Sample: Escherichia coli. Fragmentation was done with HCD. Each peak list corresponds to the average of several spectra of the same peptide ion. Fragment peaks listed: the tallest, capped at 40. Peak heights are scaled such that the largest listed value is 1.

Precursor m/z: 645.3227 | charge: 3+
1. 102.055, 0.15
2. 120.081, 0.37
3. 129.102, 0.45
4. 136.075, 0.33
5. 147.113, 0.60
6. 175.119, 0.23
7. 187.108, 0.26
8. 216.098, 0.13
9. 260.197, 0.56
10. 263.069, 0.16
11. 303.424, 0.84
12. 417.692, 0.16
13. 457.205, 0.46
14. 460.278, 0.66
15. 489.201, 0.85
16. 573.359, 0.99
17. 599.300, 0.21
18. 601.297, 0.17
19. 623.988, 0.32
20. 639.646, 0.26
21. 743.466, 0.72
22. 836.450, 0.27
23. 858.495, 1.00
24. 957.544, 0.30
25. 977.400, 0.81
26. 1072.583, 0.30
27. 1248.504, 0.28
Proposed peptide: M[Oxidation]DNSRELDVDGIIAEIK
Confidence: firm, 99%
Alternative assignments: n/a
Modified residues: oxidation on M1; Theoretical neutral mass: 1932.9463 Da; Matched intensity: 73%; Order taken from the database: M1-D2, N3-L7, A14-E15
Ion assignments: 102.055 Imm-E; 129.102 y1-H2O; 147.113 y1; 260.197 y2; 263.069 b2; 460.278 y4; 489.201 b8++; 573.359 y5; 623.988 p-CH4SO+++; 639.646 p-NH3+++; 743.466 y7; 836.450 y15++; 858.495 y8; 957.544 y9; 977.400 b8; 1072.583 y10; 1248.504 b11